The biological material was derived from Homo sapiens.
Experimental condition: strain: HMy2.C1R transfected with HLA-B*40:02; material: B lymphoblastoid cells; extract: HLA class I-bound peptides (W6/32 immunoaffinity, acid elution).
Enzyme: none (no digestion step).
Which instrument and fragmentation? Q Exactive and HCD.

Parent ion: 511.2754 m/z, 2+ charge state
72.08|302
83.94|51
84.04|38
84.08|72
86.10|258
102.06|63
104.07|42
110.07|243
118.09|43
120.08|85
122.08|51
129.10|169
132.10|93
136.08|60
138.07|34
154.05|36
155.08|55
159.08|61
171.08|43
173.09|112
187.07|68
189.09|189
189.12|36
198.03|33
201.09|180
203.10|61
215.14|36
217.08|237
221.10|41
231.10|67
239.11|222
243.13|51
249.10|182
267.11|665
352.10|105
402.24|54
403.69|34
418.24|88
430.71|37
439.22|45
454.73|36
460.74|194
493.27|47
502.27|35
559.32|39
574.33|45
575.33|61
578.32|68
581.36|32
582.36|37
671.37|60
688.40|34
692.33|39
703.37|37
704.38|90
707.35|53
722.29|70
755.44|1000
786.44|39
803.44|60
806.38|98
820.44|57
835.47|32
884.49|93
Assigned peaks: 132.10 [y1]; 559.32 [y5]; 755.44 [y7]; 884.49 [y8]; 267.11 [b2]; 249.10 [b2-H2O]; 239.11 [a2]; 502.27 [precursor-H2O++]; 72.08 [imm. V]; 84.04 [imm. E-H2O]; 86.10 [imm. L/I]; 102.06 [imm. E]; 110.07 [imm. H]
Peptide call: HEPVSPRSL
Est. probability: 98%
PTMs: none | Elemental formula: C44H72N14O14 | Mass error: +1.0 ppm | Intensity explained: 48% | Cleavages seen: 4 of 8 | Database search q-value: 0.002 | Protein: WW domain-containing adapter protein with coiled-coil (WAC, Q9BTA9) | Organism: Homo sapiens | Neutral mass: 1020.536 Da | Residues the ladder does not order: P3-V4, S5-S8